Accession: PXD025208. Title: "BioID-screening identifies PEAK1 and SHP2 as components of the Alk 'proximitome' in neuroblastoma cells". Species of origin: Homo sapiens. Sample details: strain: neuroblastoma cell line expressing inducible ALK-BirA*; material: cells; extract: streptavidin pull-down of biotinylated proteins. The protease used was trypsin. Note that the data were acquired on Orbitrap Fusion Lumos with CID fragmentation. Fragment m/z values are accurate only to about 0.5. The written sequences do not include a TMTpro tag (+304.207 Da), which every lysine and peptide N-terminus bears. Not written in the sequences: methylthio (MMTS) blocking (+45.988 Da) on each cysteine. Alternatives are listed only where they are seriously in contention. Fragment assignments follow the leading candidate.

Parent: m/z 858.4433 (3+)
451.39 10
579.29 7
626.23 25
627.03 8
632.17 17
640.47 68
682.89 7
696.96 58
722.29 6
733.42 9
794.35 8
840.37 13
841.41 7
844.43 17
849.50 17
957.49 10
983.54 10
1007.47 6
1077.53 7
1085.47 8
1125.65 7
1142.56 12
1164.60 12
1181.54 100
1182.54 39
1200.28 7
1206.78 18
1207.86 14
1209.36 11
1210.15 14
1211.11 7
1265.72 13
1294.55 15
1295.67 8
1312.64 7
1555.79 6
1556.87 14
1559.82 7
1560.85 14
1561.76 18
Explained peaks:
y6: 722.29
y10: 1181.54
y11: 1294.55
y20+++: 733.42
b6: 844.43
b7: 957.49
b8: 1085.47
b9: 1142.56
b10++: 640.47
b11++: 696.96
b20++: 1200.28
y10-NH3: 1164.60
b9-NH3: 1125.65
b13-NH3: 1559.82
y10 13C: 1182.54
y11 13C: 1295.67
Likeliest peptide: AAANPDLQGHLPSFQQSAFNR (highly likely, 90%)
PTMs: only the fixed ones; Molecular formula: C107[13C]7H174N32[15N]2O34; Theoretical neutral mass: 2572.3107 Da; Matched intensity: 58%; Cleavages seen: 9 of 20; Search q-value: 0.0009; From protein: Lysine-specific demethylase 5A (KDM5A, P29375); Residues: 1303-1323